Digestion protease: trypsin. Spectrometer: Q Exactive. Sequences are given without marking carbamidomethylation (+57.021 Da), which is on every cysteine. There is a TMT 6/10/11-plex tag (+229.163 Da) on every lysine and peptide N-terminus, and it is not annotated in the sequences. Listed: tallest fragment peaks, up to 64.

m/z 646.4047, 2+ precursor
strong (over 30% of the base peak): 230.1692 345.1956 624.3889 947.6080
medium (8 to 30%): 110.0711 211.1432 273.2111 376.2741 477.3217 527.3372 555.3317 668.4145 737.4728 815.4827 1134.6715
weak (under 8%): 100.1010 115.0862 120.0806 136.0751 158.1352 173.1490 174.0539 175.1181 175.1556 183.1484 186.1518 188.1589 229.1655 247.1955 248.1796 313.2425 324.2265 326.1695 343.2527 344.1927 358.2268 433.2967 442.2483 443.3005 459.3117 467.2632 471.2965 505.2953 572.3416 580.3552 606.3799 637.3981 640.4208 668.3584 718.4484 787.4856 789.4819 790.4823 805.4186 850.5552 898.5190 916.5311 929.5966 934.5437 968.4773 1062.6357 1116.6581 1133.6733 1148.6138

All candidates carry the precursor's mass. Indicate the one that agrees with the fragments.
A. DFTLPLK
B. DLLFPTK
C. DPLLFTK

C.

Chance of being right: 99%
Fragment ions: y1 +K (376.2741); y2 +T (477.3217); y3 +F (624.3889); y4 +L (737.4728); y5 +L (850.5552); y6 +P (947.6080); b1 +D (345.1956); b2 +P (442.2483); b3 +L (555.3317); b4 +L (668.4145); b5 +F (815.4827); b6 +T (916.5311); y2-H2O (459.3117); y3-H2O (606.3799); y6-H2O (929.5966); b6-H2O (898.5190); a3 (527.3372); a4 (640.4208); a5 (787.4856); prec-H2O 2+ (637.3981); internal-PL-CO (183.1484); internal-PL (211.1432); internal-PLL (324.2265); internal-PLLF (471.2965); internal-PLLFT (572.3416); immonium F (120.0806); intact tag (230.1692)